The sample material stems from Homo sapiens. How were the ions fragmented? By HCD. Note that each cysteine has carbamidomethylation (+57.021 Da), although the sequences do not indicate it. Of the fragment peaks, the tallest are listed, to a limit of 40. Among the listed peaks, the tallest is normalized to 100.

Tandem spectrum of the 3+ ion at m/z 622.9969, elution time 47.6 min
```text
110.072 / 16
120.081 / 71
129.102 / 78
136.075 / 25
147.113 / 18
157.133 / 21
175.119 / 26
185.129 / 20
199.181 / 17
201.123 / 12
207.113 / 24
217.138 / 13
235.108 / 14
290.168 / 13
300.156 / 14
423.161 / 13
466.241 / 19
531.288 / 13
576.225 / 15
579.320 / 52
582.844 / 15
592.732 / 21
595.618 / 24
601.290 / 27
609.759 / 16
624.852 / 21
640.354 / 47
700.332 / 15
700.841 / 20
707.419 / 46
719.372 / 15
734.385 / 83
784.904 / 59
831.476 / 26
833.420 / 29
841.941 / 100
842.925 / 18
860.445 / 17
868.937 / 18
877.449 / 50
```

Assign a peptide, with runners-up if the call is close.
* IANTGMDTDKIKIFGSR, probability 99%

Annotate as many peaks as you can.
120.081 [imm(F)]; 157.133 [a2]; 175.119 [y1]; 185.129 [b2]; 290.168 [y5 2+]; 466.241 [y4]; 579.320 [y5]; 582.844 [y10 2+]; 640.354 [y11 2+]; 707.419 [y6]; 734.385 [y13 2+]; 784.904 [y14 2+]; 833.420 [y15-NH3 2+]; 841.941 [y15 2+]; 868.937 [y16-NH3 2+]; 877.449 [y16 2+]

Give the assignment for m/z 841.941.
m/z 841.941 corresponds to y15 2+, i.e. the last 15 residues (NTGMDTDKIKIFGSR), charge 2+.

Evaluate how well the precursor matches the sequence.
theoretical_mz=622.9963; error=+1.0 ppm.

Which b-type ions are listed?
b2.